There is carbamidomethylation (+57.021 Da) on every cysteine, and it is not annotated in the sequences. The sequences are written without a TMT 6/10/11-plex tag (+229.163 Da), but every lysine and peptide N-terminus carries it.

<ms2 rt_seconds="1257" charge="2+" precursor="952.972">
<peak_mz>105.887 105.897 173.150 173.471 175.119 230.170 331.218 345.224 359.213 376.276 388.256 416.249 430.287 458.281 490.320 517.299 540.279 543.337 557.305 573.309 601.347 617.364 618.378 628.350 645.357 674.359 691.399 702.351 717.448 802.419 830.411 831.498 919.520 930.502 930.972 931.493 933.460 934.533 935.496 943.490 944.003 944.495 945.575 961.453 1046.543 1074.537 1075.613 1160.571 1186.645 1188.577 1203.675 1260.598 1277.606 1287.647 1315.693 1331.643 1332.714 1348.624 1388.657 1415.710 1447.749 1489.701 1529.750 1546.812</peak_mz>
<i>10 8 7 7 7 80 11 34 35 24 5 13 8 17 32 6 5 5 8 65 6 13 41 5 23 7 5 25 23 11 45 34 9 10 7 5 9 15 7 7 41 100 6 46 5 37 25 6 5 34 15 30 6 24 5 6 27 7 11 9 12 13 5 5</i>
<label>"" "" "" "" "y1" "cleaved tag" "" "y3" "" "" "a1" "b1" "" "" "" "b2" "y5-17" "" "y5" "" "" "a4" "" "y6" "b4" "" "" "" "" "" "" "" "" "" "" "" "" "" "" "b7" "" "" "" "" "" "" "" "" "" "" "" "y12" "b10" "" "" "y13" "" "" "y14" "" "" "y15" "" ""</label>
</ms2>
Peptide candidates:
1. WTGAPSNGNYAPDLGR (fairly high, 90%)
Modified residues: only the fixed ones; Elemental formula: C81[13C]4H126N23[15N]O26; Matched intensity: 23%; Bonds covered: 9 of 15; Organism: Chlamydomonas reinhardtii; Order not shown by the fragments: P5-N7, G8-Y10, P12-D13, L14-G15
Likely co-fragmented peptide: EVDEQMLNVQNK (2+), giving y1 376.276, b2 458.281, y2 490.320, b3 573.309, y3 618.378, b4 702.351, y4 717.448, b5 830.411, b6 961.453, b7 1074.537, y7 1075.613, b8 1188.577, y8 1203.675, b9 1287.647, y9 1332.714, b10 1415.710, y10 1447.749, b11 1529.750, y11 1546.812

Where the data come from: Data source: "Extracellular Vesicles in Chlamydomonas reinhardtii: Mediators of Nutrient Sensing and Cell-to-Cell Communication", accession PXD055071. The biological material was derived from Chlamydomonas reinhardtii. Conditions of this sample: material: extracellular vesicles from culture medium. The protease used was trypsin. Mass spectrometer: Orbitrap Fusion. Fragmentation method: HCD.